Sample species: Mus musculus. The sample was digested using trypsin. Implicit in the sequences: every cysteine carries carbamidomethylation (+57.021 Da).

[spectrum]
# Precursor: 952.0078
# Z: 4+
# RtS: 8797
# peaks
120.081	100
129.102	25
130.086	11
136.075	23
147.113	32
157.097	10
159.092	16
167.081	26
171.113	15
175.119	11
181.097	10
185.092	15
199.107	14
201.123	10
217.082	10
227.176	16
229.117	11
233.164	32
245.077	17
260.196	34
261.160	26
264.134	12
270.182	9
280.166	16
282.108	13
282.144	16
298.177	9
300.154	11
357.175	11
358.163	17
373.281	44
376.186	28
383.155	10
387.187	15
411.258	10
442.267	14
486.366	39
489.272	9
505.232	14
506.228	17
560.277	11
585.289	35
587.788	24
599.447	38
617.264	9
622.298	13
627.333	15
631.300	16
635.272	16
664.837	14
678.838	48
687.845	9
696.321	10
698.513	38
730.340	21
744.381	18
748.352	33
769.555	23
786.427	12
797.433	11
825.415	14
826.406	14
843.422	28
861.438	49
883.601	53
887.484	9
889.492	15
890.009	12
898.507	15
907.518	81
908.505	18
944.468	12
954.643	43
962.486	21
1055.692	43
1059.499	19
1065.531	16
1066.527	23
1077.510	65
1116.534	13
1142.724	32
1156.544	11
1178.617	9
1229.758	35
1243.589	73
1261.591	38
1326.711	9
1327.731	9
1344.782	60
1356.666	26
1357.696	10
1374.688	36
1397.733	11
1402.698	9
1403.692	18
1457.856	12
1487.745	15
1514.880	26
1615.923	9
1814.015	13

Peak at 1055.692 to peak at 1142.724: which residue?
The distance between the peaks is 87.032, which fits the residue mass of serine (S), 87.032.

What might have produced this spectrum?
TSIGM(ox)ELITDPSILFLDEPTTGLDSSTANAVLLLLK
Confidence: 99%
Also possible: none in contention

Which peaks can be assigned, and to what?
y1 147.113
y2 260.196
y3 373.281
y4 486.366
y5 599.447
y6 698.513
y7 769.555
y8 883.601
y9 954.643
y10 1055.692
y11 1142.724
y12 1229.758
y13 1344.782
y14 1457.856
y15 1514.880
y16 1615.923
y18 1814.015
y18 2+ 907.518
b5 506.228
b6 635.272
b7 748.352
b8 861.438
b9 962.486
b10 1077.510
b12 1261.591
b13 1374.688
b14 1487.745
y1-H2O 129.102
y1-NH3 130.086
y13-NH3 1327.731
y18-H2O 2+ 898.507
b6-H2O 617.264
b7-H2O 730.340
b8-H2O 843.422
b9-H2O 944.468
b10-H2O 1059.499
b11-H2O 1156.544
b12-H2O 1243.589
b13-H2O 1356.666
internal-PS-CO 157.097
internal-PS-H2O 167.081
internal-IG 171.113
internal-PT-H2O 181.097
internal-PS 185.092
internal-PT 199.107
internal-SI 201.123
internal-TD 217.082
internal-LI 227.176
internal-LD 229.117
internal-LF-CO 233.164
internal-DE 245.077
internal-LF 261.160
internal-PSI-H2O 280.166
internal-PTT-H2O 282.144
internal-PSI 298.177
internal-PTT 300.154
internal-PTTG 357.175
internal-LDE 358.163
internal-FLD 376.186
internal-TGLD 387.187
internal-PSIL 411.258
internal-LFLD 489.272
internal-FLDE 505.232
internal-PTTGLD 585.289
imm F 120.081

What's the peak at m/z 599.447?
m/z 599.447: y5, the last 5 residues (LLLLK), charge 1+.

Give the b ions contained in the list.
b5, b6, b7, b8, b9, b10, b12, b13 and b14.